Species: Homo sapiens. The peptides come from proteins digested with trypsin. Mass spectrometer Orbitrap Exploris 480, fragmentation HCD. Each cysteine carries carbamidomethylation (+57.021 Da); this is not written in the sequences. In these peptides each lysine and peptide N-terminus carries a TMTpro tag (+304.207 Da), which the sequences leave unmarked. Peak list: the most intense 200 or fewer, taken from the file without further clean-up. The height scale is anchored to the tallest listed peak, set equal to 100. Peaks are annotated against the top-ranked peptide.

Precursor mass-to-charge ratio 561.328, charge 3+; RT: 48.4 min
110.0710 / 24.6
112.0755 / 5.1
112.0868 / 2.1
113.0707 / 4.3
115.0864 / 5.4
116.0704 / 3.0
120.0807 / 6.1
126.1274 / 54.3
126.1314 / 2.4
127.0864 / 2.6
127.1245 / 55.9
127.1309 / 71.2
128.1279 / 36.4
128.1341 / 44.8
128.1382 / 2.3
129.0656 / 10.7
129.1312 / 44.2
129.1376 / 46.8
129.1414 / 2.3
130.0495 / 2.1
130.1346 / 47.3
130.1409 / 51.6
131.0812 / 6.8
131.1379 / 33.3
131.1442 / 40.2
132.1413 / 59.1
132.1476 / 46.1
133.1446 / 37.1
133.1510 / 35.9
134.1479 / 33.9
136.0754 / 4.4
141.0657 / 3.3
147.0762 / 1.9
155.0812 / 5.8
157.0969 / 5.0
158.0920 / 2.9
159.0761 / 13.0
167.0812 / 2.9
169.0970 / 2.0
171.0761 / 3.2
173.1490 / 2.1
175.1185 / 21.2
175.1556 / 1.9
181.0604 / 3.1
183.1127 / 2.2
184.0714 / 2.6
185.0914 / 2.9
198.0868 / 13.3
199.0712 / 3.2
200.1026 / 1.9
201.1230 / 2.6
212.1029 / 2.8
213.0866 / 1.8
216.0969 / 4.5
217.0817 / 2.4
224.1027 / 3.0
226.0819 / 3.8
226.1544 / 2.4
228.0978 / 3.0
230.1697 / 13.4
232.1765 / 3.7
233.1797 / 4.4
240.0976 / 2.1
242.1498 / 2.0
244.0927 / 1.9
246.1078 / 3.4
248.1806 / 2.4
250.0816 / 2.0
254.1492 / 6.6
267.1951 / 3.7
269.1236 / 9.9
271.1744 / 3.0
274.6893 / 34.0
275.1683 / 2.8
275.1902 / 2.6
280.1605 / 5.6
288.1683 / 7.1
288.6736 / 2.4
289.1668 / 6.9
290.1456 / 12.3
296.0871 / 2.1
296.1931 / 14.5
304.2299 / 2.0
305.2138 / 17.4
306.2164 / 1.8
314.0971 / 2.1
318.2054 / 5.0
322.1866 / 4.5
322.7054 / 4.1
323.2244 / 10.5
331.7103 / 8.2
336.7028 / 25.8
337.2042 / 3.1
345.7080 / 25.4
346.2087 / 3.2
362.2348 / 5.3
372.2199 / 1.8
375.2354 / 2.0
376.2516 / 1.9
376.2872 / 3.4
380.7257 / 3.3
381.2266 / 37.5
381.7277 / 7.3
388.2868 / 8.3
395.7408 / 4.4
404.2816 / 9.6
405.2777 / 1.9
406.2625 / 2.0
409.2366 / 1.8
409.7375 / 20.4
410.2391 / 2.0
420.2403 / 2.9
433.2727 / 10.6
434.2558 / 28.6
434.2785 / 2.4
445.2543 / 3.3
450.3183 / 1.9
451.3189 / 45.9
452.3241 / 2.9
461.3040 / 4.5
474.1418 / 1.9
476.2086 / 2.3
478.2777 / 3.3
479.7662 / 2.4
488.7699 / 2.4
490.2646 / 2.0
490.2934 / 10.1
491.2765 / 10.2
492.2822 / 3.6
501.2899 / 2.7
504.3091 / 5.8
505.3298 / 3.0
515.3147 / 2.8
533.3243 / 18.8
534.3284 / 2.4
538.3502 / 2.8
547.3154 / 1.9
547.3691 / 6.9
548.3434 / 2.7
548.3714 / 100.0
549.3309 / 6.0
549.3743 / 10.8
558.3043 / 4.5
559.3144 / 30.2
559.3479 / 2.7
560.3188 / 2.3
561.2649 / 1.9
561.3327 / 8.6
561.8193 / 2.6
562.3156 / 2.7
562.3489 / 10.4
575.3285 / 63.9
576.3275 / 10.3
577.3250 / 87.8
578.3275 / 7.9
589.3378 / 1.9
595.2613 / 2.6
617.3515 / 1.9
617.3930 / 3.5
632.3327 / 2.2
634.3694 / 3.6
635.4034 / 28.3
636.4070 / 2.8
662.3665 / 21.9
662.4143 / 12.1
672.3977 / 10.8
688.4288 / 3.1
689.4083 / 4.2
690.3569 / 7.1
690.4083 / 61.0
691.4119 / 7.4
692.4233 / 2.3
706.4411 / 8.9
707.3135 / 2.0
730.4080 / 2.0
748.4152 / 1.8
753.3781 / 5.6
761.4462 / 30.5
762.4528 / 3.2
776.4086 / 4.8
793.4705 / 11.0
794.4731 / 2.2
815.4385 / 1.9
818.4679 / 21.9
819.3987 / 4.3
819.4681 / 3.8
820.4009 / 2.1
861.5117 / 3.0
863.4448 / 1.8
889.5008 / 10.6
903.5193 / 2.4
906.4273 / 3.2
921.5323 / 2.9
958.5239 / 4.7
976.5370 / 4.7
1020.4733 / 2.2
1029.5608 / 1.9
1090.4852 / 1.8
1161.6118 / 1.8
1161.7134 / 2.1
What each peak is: 451.3189 is y1 +K; 548.3714 is y2 +P; 274.6893 is y2²⁺; 635.4034 is y3 +S; 318.2054 is y3²⁺; 706.4411 is y4 +A; 793.4705 is y5 +S; 921.5323 is y7 +GA; 362.2348 is b1 +G; 433.2727 is b2 +A; 490.2934 is b3 +G; 577.3250 is b4 +S; 690.4083 is b5 +I; 761.4462 is b6 +A; 818.4679 is b7 +G; 889.5008 is b8 +A; 976.5370 is b9 +S; 617.3930 is y3-H2O; 688.4288 is y4-H2O; 689.4083 is y4-NH3; 903.5193 is y7-H2O; 559.3144 is b4-H2O; 672.3977 is b5-H2O; 958.5239 is b9-H2O; 1029.5608 is b10-H2O; 405.2777 is a2; 549.3309 is a4; 662.4143 is a5; 861.5117 is a8; 129.0656 is internal AG; 131.0812 is internal AS-CO; 141.0657 is internal AS-H2O; 157.0969 is internal SP-CO; 159.0761 is internal AS; 167.0812 is internal SP-H2O; 183.1127 is internal SI-H2O; 185.0914 is internal SP; 198.0868 is internal AGS-H2O; 200.1026 is internal AGA; 201.1230 is internal SI; 216.0969 is internal AGS; 228.0978 is internal SAS-H2O; 242.1498 is internal IAG; 246.1078 is internal SAS; 305.2138 is intact tag; 126.1274 is reporter ion; 126.1314 is reporter ion; 127.1245 is reporter ion; 127.1309 is reporter ion; 128.1279 is reporter ion; 128.1341 is reporter ion; 128.1382 is reporter ion; 129.1312 is reporter ion; 129.1376 is reporter ion; 129.1414 is reporter ion; 130.1346 is reporter ion; 130.1409 is reporter ion; 131.1379 is reporter ion; 131.1442 is reporter ion; 132.1413 is reporter ion; 132.1476 is reporter ion; 133.1446 is reporter ion; 133.1510 is reporter ion; 134.1479 is reporter ion; 275.1902 is y2²⁺ isotope; 306.2164 is intact tag isotope; 434.2785 is b2 isotope; 452.3241 is y1 isotope; 549.3743 is y2 isotope; 560.3188 is b4-H2O isotope; 578.3275 is b4 isotope; 636.4070 is y3 isotope; 691.4119 is b5 isotope; 762.4528 is b6 isotope; 794.4731 is y5 isotope; 819.4681 is b7 isotope
What it could be:
* GAGSIAGASASPK | very strong
Modified residues: only the fixed ones; Molecular formula: C60[13C]14H126N16[15N]4O23; Intensity explained: 66%; Cleavages seen: 12 of 12; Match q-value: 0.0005; Precursor neutral mass: 1680.962 Da